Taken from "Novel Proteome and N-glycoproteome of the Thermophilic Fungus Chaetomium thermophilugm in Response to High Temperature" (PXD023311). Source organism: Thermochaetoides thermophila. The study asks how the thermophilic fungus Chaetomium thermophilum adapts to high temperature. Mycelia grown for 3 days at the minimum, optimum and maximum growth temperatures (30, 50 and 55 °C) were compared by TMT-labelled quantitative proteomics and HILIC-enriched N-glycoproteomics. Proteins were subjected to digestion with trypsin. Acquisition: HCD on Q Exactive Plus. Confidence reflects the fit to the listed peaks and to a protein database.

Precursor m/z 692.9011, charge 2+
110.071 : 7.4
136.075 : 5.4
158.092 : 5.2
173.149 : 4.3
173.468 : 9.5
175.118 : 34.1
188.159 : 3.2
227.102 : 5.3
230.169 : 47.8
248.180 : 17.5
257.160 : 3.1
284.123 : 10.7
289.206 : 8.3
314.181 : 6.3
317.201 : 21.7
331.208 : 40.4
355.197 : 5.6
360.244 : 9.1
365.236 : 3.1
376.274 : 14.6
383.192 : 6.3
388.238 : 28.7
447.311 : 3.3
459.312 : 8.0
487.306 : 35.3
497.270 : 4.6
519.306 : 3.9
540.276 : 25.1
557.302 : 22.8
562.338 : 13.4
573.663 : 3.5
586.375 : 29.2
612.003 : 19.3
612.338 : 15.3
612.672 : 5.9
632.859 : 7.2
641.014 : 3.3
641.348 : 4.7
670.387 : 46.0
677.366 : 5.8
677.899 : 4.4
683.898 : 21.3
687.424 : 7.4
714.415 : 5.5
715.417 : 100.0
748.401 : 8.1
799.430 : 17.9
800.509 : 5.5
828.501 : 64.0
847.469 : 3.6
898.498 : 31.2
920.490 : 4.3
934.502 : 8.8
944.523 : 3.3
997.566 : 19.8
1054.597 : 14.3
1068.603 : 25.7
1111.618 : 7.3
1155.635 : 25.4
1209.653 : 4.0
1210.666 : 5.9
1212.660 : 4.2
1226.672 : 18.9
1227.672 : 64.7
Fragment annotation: 715.417 (b5); 828.501 (b6); 230.169 (whole tag); 670.387 (y6); 331.208 (y3); 487.306 (b3); 175.118 (y1); 898.498 (y8); 586.375 (b4); 388.238 (b2); 1068.603 (y10); 540.276 (y5-17); 557.302 (y5); 317.201 (b1); 683.898 (prec-18^2); 997.566 (y9); 799.430 (y7); 1054.597 (b8); 284.123 (int PEG); 360.244 (a2); 289.206 (a1); 459.312 (a3); 687.424 (a5); 1111.618 (b9); 314.181 (y3-17); 383.192 (int PEGV); 800.509 (a6); 227.102 (int PE); 158.092 (y1-17); 257.160 (y2-17)
Match: [TMT6plex]-SAVVEIPEGVR (0.99)
Modifications: a TMT 6/10/11-plex tag on the N-terminus | Elemental formula: C58[13C]4H106N15[15N]O19 | Explained intensity: 69% | Bond coverage: 9 of 10 | Protein: CENP-V/GFA domain-containing protein (CTHT_0049730, G0SBC4) | Observed mass: 1383.788 Da | Residues the ladder does not order: P7-E8